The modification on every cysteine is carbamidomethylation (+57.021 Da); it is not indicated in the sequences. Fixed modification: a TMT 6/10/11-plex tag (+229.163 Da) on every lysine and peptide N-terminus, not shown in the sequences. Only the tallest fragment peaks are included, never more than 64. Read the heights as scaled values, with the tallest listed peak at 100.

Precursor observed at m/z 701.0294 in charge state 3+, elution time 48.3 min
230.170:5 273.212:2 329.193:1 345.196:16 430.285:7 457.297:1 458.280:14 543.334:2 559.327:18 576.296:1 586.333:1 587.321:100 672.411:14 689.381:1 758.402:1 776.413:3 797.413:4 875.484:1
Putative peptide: W(+31.99)QLSVATEQPELEGPR
Certainty: low
Neutral mass: 2100.066 Da
Annotation: 329.193 is y3, 797.413 is y7, 576.296 is b2, 689.381 is b3, 776.413 is b4, 875.484 is b5, 758.402 is b4-H2O, 230.170 is intact tag

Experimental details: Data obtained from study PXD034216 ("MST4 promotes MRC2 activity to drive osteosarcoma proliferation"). Species: Homo sapiens. For digestion, trypsin was used. The spectra come from Orbitrap Fusion, and fragmentation was by HCD.